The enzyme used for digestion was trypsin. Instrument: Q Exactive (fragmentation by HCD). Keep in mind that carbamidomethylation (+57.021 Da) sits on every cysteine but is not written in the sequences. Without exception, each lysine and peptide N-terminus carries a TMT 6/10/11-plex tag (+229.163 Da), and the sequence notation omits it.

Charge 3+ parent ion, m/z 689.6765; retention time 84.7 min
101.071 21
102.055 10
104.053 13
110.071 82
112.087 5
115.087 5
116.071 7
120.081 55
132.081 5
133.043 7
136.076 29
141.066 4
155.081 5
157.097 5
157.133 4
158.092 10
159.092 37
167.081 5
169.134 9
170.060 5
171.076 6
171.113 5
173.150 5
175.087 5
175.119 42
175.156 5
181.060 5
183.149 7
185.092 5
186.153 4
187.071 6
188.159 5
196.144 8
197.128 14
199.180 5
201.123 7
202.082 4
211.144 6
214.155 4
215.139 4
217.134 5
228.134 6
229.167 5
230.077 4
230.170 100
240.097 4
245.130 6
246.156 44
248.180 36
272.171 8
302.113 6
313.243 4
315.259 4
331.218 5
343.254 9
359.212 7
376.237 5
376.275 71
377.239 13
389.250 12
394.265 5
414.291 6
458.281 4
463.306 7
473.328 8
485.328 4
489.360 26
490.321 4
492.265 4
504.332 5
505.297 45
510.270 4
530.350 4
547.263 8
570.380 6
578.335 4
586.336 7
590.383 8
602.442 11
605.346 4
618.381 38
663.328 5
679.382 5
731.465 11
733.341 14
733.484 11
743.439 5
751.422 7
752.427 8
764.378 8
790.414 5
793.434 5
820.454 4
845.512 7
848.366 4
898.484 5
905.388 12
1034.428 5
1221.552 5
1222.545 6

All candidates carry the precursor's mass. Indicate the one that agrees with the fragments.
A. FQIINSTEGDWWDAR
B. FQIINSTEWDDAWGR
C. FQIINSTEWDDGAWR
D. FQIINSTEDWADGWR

A, sequence FQIINSTEGDWWDAR. b and y ions with a match: 12 for A, 9 for B, 9 for C and 8 for D.

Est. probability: 0.99
Fragment ions: 101.071 -> Q immonium, 102.055 -> E immonium, 112.087 -> R-NH3 immonium, 120.081 -> F immonium, 158.092 -> y1-NH3, 159.092 -> W immonium, 175.119 -> y1, 230.170 -> whole tag, 246.156 -> y2, 377.239 -> b1, 505.297 -> b2, 547.263 -> y4, 590.383 -> a3, 618.381 -> b3, 731.465 -> b4, 733.341 -> y5, 845.512 -> b5, 848.366 -> y6, 905.388 -> y7, 1034.428 -> y8